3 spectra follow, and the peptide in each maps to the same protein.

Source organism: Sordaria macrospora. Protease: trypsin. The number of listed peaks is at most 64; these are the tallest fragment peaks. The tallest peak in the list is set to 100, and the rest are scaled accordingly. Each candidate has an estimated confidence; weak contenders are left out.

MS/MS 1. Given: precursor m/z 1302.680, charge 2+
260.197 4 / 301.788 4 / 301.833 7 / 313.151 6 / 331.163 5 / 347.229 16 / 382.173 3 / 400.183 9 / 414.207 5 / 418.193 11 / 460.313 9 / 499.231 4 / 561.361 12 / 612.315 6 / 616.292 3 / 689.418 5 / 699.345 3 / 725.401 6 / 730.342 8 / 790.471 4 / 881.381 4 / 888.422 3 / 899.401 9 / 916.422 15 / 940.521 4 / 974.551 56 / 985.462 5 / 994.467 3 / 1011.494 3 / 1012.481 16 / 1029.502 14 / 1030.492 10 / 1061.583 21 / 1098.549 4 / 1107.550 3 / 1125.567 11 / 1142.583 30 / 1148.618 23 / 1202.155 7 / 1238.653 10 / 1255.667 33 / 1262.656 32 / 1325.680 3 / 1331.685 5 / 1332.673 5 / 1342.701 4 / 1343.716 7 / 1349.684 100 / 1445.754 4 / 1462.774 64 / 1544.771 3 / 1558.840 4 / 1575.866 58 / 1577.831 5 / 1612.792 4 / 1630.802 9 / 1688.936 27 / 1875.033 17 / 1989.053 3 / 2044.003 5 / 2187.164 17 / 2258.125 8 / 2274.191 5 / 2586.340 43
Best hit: SDKSPTNWLLLSNSSPSTQTLSLK 99%
Identified fragments: y13 (1349.684), y14 (1462.774), y15 (1575.866), y9 (974.551), b11 (1255.667), y12 (1262.656), b10 (1142.583), y16 (1688.936), y11 (1148.618), y10 (1061.583), y17 (1875.033), y20 (2187.164), y3 (347.229), b9-NH3 (1012.481), b8 (916.422), b9 (1029.502), y5 (561.361), b10-NH3 (1125.567), b4 (418.193), b11-NH3 (1238.653), b4-H2O (400.183), b15 (1630.802), b8-NH3 (899.401), y4 (460.313), b7 (730.342), b21 (2258.125), PTNWLL internal (725.401), b3-H2O (313.151), PTNWL internal (612.315), y13-NH3 (1332.673), y6 (689.418), y13-H2O (1331.685), y21 (2274.191), b19 (2044.003), b3 (331.163), y15-NH3 (1558.840), y14-NH3 (1445.754), b12 (1342.701), PTNW internal (499.231), b15-H2O (1612.792), y2 (260.197), y7 (790.471), b9-H2O (1011.494), b12-NH3 (1325.680), y18 (1989.053), a8 (888.422), b6 (616.292)

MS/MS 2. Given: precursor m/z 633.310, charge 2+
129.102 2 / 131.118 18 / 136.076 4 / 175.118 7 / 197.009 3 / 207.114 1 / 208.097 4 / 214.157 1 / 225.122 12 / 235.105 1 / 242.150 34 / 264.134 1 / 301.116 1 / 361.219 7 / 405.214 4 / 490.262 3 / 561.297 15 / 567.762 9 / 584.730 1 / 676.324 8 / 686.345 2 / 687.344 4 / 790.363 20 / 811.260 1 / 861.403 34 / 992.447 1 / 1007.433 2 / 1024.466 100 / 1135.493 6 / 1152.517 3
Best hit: IQYANDAESVR 99%
Identified fragments: y9 (1024.466), b2 (242.150), y8 (861.403), y7 (790.363), y5 (561.297), b2-NH3 (225.122), y10-H2O++ (567.762), y6 (676.324), y3 (361.219), y1 (175.118), y10-NH3 (1135.493), imm. Y (136.076), b3 (405.214), y4 (490.262), y10 (1152.517), y9-NH3 (1007.433), a2 (214.157), YA-CO internal (207.114), AND internal (301.116), YA internal (235.105)

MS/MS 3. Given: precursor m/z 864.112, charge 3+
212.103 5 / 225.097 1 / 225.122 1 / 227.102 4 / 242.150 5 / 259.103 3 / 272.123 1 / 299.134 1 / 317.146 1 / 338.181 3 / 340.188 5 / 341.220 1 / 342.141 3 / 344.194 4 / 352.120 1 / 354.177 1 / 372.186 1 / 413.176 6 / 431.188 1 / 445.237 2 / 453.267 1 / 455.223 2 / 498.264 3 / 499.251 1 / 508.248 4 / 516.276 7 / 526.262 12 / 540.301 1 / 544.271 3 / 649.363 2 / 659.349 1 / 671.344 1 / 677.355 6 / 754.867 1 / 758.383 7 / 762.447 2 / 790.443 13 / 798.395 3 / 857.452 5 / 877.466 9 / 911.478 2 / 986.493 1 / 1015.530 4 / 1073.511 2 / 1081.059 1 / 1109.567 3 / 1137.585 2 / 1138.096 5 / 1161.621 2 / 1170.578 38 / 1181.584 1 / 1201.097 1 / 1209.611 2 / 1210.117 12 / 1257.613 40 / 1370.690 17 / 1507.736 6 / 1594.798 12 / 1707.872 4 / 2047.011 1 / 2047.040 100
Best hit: ATGSGGIPELLSHLSPSEVSYAYVR 99%
Identified fragments: y18 (2047.040), y11 (1257.613), y10 (1170.578), y12 (1370.690), b7-H2O (526.262), y14 (1594.798), y6 (758.383), a7 (516.276), y13 (1507.736), b6-H2O (413.176), y7 (857.452), y21++ M+1 (1138.096), IPE internal (340.188), b3-H2O (212.103), y18-NH3++ (1015.530), PE internal (227.102), y15 (1707.872), b7 (544.271), LSH internal (338.181), GSGG internal (259.103), y21++ (1137.585), y23++ (1209.611), y9 (1073.511), SPS internal (272.123), IPEL internal (453.267), PELLS internal (540.301), b4 (317.146), b6 (431.188), SH internal (225.097), y8 (986.493), y5 (671.344), y23-NH3++ (1201.097), b4-H2O (299.134)

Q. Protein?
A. ADF-H domain-containing protein (SMACR_08512, A0A8S8ZV28).

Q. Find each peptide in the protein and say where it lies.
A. SDKSPTNWLLLSNSSPSTQTLSLK (17-40), ATGSGGIPELLSHLSPSEVSYAYVR (41-65), IQYANDAESVR (66-76).

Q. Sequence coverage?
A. The sequence coverage is 60 of 145 residues, equal to 41%.